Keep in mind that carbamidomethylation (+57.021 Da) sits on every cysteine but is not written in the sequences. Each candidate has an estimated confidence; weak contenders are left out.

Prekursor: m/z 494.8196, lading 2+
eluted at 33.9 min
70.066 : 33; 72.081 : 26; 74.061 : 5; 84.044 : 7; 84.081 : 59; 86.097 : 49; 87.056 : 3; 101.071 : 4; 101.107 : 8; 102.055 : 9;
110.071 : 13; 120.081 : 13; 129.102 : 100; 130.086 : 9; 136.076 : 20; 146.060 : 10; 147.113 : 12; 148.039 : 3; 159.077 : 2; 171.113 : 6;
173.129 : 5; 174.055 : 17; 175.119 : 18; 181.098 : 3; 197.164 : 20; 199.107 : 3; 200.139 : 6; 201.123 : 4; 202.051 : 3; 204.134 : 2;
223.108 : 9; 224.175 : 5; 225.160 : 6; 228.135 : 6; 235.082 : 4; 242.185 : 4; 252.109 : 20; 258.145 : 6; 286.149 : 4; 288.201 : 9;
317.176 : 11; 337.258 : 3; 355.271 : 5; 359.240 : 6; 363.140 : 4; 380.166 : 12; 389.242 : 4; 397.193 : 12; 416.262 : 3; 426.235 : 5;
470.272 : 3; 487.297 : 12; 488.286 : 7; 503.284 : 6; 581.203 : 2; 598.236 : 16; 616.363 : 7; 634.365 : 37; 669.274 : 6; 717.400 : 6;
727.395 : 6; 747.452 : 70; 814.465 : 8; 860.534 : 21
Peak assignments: 747.452 y6 | 84.081 imm. K-NH3 | 86.097 imm. L/I | 634.365 y5 | 860.534 y7 | 175.119 y1 | 120.081 imm. F | 487.297 y4 | 101.107 a1 | 84.044 imm. Q-NH3 | 225.160 b2-NH3 | 355.271 b3 | 224.175 b2-H2O | 101.071 imm. Q | 242.185 b2 | 286.149 y2-NH3 | 416.262 y3 | 470.272 y4-NH3 | 337.258 b3-H2O
Peptide: KIIFALQR, probability 0.99
Modified residues: none; Calculated monoisotopic mass: 987.6229 Da; Precursor error: +1.7 ppm; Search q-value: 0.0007; Protein match: Translin (SMACR_07408, A0A8S8ZIA9); Organism: Sordaria macrospora; Precursor neutral mass: 987.625 Da

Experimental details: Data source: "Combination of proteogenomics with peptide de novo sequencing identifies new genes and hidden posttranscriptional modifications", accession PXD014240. This one is from Sordaria macrospora. The sample: strain: R19027 (wild type); genotype: wild type; genome: PRJNA391581; material: mycelium; time: 7 days; medium: BMM liquid medium; method: trypsin digestion, pH 8. Proteins were proteolysed with trypsin.